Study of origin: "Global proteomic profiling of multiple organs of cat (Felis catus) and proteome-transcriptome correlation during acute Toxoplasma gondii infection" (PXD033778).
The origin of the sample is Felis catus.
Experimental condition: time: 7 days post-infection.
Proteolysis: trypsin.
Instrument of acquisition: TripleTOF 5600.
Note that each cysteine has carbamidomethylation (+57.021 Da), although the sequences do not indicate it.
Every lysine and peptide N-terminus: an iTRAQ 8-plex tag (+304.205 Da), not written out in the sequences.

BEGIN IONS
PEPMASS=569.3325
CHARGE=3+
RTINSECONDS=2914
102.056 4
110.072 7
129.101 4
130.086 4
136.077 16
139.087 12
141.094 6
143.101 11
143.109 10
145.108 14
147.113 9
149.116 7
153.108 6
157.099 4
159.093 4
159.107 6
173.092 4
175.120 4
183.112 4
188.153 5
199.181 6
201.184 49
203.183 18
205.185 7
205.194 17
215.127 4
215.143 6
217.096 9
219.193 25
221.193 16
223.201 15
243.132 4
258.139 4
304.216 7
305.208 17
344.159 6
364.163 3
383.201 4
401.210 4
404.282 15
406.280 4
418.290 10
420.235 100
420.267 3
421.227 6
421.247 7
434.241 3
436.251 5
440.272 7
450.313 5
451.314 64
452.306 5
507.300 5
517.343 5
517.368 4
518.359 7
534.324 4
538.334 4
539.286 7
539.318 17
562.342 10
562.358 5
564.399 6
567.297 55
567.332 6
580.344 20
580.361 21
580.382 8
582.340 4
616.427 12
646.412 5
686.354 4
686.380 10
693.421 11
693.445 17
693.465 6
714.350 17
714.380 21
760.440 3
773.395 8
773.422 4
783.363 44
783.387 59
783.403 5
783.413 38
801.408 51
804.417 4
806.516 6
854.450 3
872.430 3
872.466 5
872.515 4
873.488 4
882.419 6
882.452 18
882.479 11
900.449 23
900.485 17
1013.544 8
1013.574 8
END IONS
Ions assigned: 102.056 -> E immonium | 420.235 -> b1 | 451.314 -> y1 | 539.318 -> a2 | 562.358 -> y2-H2O | 567.297 -> b2 | 580.361 -> y2 | 686.380 -> a3 | 693.445 -> y3 | 714.380 -> b3 | 783.403 -> b4-H2O | 801.408 -> b4 | 806.516 -> y4 | 882.479 -> b5-H2O | 900.485 -> b5 | 1013.574 -> b6
Possible identities: {"DFFSVILEK": "99%"}
Modified residues: only the fixed ones; Precursor error: -9.1 ppm; Explained intensity: 34%; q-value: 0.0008; Observed mass: 1704.976 Da; Residues the ladder does not order: none